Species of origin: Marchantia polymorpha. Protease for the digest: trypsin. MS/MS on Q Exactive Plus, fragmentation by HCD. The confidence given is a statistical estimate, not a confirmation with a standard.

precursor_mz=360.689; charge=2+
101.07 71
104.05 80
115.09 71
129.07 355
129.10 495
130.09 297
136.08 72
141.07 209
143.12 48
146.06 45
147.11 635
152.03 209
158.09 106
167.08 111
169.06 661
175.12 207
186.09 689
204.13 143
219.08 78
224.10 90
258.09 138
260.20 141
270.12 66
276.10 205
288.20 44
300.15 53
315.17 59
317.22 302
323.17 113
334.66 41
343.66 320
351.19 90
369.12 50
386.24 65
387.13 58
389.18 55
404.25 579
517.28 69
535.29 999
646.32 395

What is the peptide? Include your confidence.
GQMSGLK (confident)

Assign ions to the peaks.
535.29 y5 | 186.09 b2 | 169.06 b2-NH3 | 147.11 y1 | 404.25 y4 | 129.10 y1-H2O | 646.32 y6-NH3 | 317.22 y3 | 130.09 y1-NH3 | 276.10 internal-MSG | 260.20 y2 | 258.09 internal-MSG-H2O | 323.17 y6-H2O(2+) | 158.09 a2 | 104.05 immonium M | 219.08 internal-MS | 101.07 immonium Q | 517.28 y5-H2O | 386.24 y4-H2O | 387.13 b4-NH3 | 389.18 internal-MSGL